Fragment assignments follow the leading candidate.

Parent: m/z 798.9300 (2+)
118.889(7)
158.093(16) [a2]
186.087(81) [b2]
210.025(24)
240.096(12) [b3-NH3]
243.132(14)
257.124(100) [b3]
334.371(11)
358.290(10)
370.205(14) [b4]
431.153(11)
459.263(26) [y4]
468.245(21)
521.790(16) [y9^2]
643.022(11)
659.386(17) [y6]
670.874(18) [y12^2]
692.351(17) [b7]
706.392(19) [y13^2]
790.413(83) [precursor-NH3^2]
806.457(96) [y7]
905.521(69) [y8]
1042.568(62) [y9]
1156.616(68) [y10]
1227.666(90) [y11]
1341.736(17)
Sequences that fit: {"NAAIANHVFTVGINR": "99%"}
Mods: none
Chemical formula: C70H113N23O20
Cleavages seen: 9 of 14
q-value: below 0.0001
Protein's organism: Caenorhabditis elegans
Stretches of unproven order: N1-A2, T10-V11, G12-R15

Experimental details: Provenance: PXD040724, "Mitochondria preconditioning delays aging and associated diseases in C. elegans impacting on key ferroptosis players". In terms of species, the sample is from Caenorhabditis elegans. Sample conditions: material: whole worms; extract: tryptic digest of worm lysate. Proteolysis was carried out with trypsin. The measurements were made on Q Exactive.